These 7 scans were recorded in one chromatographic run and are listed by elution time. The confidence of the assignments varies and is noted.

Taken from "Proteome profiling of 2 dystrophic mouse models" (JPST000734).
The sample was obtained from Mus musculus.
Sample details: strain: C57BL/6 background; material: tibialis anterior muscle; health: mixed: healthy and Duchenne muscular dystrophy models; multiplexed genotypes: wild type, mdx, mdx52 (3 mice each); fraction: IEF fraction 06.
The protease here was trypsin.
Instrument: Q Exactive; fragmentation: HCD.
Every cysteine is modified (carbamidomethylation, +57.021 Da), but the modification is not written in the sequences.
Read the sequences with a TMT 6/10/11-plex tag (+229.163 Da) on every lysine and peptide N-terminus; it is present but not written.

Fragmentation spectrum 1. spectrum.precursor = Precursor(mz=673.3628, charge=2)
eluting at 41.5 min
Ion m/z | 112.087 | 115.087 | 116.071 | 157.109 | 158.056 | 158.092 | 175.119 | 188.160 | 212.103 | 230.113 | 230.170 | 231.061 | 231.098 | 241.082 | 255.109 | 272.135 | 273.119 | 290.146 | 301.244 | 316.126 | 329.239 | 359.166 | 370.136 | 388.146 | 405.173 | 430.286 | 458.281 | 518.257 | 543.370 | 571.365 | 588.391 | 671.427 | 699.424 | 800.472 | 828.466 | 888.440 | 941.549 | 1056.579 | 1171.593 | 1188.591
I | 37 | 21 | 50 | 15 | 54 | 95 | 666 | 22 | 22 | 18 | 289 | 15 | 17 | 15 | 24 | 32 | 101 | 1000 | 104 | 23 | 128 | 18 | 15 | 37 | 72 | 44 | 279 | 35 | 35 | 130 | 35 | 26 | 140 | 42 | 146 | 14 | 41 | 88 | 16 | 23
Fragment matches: y1+ (175.12), y2+ (290.15), y3+ (405.17), y4+ (518.26), y7+ (888.44), b1+ (329.24), b2+ (458.28), b3+ (571.37), b4+ (699.42), b5+ (828.47), b6+ (941.55), b7+ (1056.58), y1-H2O+ (157.11), y1-NH3+ (158.09), y2-H2O+ (272.14), y2-NH3+ (273.12), y3-NH3+ (388.15), a1+ (301.24), a2+ (430.29), a3+ (543.37), a4+ (671.43), a5+ (800.47), internal-N[Deamidated]D (231.06), imm. R-NH3 (112.09), whole tag (230.17)
Likeliest peptide: VELQELN[Deamidated]DR
Estimated probability: 99%
Backbone bonds with an ion: 8 of 8

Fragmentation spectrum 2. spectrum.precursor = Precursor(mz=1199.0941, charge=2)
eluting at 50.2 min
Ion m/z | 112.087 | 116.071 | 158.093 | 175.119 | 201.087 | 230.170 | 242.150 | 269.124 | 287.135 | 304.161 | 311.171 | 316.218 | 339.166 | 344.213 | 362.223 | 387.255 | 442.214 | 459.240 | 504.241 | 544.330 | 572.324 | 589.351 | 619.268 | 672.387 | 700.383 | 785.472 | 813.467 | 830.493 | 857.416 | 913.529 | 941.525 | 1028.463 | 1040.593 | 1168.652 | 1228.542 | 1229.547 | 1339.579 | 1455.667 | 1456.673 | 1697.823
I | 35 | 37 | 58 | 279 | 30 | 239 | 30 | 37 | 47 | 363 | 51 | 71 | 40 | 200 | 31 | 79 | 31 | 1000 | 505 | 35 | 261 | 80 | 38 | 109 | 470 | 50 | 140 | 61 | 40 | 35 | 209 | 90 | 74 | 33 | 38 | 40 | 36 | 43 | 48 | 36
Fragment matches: no assignments
Likeliest peptide: no confident match

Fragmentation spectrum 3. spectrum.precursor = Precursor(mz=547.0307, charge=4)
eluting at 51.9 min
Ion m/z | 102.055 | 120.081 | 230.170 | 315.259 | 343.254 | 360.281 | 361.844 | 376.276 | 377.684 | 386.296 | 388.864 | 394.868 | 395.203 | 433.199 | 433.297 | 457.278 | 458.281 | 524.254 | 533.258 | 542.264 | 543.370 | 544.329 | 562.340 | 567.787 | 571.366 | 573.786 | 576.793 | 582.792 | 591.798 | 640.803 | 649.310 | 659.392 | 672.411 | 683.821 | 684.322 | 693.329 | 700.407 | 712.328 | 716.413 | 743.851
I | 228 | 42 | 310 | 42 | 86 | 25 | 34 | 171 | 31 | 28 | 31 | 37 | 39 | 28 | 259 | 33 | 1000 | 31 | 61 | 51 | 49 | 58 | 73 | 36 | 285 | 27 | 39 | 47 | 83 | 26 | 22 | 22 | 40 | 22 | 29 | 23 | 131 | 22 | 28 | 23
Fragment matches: y1+ (376.28), y2+ (433.30), y3+ (562.34), y4+ (659.39), y5+ (716.41), y8++ (542.26), y9++ (591.80), y10++ (649.31), b1+ (343.25), b2+ (458.28), b3+ (571.37), b4+ (700.41), y3-H2O+ (544.33), y6-H2O++ (433.20), y8-H2O++ (533.26), y9-H2O++ (582.79), y10-NH3++ (640.80), y11-H2O++ (683.82), a1+ (315.26), a3+ (543.37), a4+ (672.41), imm. E (102.06), whole tag (230.17), y11-H2O++ iso1 (684.32)
Likeliest peptide: LDIETSDVSLEGPEGK and a calcium ion in place of two protons (+37.947 Da), position not fixed by the fragments
Estimated probability: 90%
Species: Mus musculus

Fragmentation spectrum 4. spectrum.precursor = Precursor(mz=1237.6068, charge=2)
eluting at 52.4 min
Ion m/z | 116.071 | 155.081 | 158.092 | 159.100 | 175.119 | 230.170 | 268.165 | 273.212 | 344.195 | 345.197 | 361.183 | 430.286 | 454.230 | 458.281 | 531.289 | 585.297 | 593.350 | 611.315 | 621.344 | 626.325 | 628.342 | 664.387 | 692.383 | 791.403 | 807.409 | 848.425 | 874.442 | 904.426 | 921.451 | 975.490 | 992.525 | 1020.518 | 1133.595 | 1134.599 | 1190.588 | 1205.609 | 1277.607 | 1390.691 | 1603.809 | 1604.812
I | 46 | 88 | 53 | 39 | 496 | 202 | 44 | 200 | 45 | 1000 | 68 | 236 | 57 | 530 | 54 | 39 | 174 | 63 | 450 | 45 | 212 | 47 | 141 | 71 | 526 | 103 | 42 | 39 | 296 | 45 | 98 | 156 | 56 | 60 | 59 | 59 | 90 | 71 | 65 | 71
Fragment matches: y1+ (175.12), y3+ (361.18), y5+ (531.29), y6+ (628.34), y7+ (791.40), b1+ (345.20), b2+ (458.28), b3+ (621.34), b4+ (692.38), b5+ (807.41), b6+ (921.45), b7+ (1020.52), b8+ (1133.60), y1-NH3+ (158.09), y6-NH3+ (611.32), y8-CH4SO+ (874.44), y9-CH4SO+ (975.49), y13-CH4SO+ (1277.61), y14-CH4SO+ (1390.69), y16-CH4SO+ (1603.81), b6-NH3+ (904.43), a2+ (430.29), a3+ (593.35), a4+ (664.39), a7+ (992.53), precursor-CH4SO++ (1205.61), internal-PG (155.08), internal-PGI (268.17), internal-PGIAD (454.23), whole tag (230.17), b8+ iso1 (1134.60), y16-CH4SO+ iso1 (1604.81)
Likeliest peptide: DLYAN[Deamidated]NVLSGGTTM[Oxidation]YPGIADR
Estimated probability: 98%
Backbone bonds with an ion: 13 of 20

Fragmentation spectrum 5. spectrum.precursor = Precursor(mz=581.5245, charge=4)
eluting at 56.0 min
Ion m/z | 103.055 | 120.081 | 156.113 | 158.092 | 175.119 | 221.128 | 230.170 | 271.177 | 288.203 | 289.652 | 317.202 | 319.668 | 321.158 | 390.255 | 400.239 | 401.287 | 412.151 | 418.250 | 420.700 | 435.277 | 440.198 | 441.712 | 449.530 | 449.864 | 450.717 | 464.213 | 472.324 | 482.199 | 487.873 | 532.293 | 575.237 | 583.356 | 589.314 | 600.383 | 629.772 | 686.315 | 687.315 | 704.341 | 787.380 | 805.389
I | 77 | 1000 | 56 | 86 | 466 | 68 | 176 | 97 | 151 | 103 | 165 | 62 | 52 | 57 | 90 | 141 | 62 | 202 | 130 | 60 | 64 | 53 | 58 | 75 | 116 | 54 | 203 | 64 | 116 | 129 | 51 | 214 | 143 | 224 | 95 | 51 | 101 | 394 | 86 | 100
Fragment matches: y1+ (175.12), y2+ (288.20), y3+ (401.29), y4+ (472.32), y5+ (600.38), y11++ (629.77), y12++ (686.32), b1+ (317.20), b2+ (418.25), b3+ (532.29), b4+ (589.31), b5+ (704.34), b6+ (805.39), y1-NH3+ (158.09), y2-NH3+ (271.18), y5-NH3+ (583.36), b2-H2O+ (400.24), b5-NH3+ (687.32), b6-H2O+ (787.38), a2+ (390.26), imm. F (120.08), whole tag (230.17)
Likeliest peptide: STNGDTFLGGEDFDQALLR + a calcium ion in place of two protons (+37.947 Da) (site open)
Estimated probability: 90%
Species: Mus musculus

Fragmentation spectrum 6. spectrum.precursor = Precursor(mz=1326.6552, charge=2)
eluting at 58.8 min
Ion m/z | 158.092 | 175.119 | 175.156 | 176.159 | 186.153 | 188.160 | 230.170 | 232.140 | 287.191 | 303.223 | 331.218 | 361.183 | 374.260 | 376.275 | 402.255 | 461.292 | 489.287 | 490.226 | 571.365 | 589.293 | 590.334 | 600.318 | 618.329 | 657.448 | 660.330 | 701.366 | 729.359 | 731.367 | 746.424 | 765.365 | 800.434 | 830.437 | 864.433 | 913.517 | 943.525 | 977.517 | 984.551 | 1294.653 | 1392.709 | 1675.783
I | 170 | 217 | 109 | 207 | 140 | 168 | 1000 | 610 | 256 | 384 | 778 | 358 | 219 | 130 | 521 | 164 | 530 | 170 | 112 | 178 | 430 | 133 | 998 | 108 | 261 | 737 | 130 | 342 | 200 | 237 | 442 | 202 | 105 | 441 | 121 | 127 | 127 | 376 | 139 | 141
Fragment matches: y1+ (175.12), y2+ (232.14), y3+ (361.18), y4+ (490.23), y5+ (589.29), y6+ (660.33), y7+ (731.37), y8+ (830.44), y9+ (943.53), y13+ (1392.71), y16+ (1675.78), b1+ (331.22), b2+ (402.26), b3+ (489.29), b4+ (618.33), b5+ (765.37), b6+ (864.43), b7+ (977.52), y1-NH3+ (158.09), b4-H2O+ (600.32), b5-CH4SO+ (701.37), b6-CH4SO+ (800.43), b7-CH4SO+ (913.52), b8-CH4SO+ (984.55), a1+ (303.22), a2+ (374.26), a3+ (461.29), a4+ (590.33), precursor-CH4SO++ (1294.65), whole tag (230.17)
Likeliest peptide: TASEM[Oxidation]VLADD[Dehydrated]NFSTIVAAVEEGR
Estimated probability: 45%
Alternatives: TASEM[Oxidation]VLAD[Dehydrated]DNFSTIVAAVEEGR, 45%

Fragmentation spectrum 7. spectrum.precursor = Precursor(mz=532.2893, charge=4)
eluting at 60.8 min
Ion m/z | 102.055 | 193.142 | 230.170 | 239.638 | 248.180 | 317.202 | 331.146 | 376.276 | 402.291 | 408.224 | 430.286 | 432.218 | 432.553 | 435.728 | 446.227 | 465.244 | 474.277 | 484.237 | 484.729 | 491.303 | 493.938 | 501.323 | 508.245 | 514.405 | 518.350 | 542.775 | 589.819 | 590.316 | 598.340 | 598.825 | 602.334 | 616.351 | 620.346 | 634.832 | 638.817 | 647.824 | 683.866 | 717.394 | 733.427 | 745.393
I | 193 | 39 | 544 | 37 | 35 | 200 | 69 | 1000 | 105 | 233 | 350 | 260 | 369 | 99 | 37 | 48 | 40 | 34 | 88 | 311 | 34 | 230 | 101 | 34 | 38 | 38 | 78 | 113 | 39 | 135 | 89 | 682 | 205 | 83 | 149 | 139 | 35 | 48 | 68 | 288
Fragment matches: y1+ (376.28), y2+ (491.30), y3+ (620.35), y4+ (733.43), y7++ (542.78), y9++ (634.83), b1+ (317.20), b2+ (430.29), b3+ (501.32), b4+ (616.35), b5+ (745.39), y2-NH3+ (474.28), y3-H2O+ (602.33), y6-H2O++ (484.24), y6-NH3++ (484.73), y8-H2O++ (590.32), b4-H2O+ (598.34), a2+ (402.29), a5+ (717.39), imm. E (102.06), whole tag (230.17)
Likeliest peptide: SLADELALVDVLEDK with a calcium ion in place of two protons (+37.947 Da); the site is not settled
Estimated probability: 90%
Species: Mus musculus